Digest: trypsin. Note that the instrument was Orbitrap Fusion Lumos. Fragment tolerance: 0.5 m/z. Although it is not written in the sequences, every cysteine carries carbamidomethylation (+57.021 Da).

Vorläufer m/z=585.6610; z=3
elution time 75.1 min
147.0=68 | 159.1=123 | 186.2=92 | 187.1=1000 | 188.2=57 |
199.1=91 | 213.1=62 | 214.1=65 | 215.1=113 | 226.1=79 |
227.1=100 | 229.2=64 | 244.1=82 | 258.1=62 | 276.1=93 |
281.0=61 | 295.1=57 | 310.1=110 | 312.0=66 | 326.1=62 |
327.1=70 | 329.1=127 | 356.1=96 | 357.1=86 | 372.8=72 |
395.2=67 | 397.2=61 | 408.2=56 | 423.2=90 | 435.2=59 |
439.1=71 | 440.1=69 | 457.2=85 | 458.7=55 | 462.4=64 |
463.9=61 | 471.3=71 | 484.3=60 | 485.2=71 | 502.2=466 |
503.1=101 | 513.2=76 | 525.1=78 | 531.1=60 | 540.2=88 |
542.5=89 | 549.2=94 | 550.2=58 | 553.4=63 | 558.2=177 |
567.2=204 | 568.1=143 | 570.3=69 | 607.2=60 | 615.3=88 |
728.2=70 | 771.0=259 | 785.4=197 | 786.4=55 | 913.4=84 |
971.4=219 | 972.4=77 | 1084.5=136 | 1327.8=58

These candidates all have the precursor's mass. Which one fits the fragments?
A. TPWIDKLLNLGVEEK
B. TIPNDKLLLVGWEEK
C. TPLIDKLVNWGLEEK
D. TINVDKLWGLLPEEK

Answer: D
Matched fragment ions of the b and y series: 5 for A, 5 for B, 5 for C and 15 for D.

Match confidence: 0.99
Matched peaks: 147.0 y1, 159.1 W immonium, 187.1 a2, 215.1 b2, 258.1 y2-18, 276.1 y2, 312.0 b3-17, 329.1 b3, 484.3 y4-18, 502.2 y4, 503.1 y4 M+1, 525.1 b5-18, 542.5 y9(2+), 615.3 y5, 771.0 y13(2+), 785.4 y7, 786.4 y7 M+1, 971.4 y8, 972.4 y8 M+1, 1084.5 y9, 1327.8 y11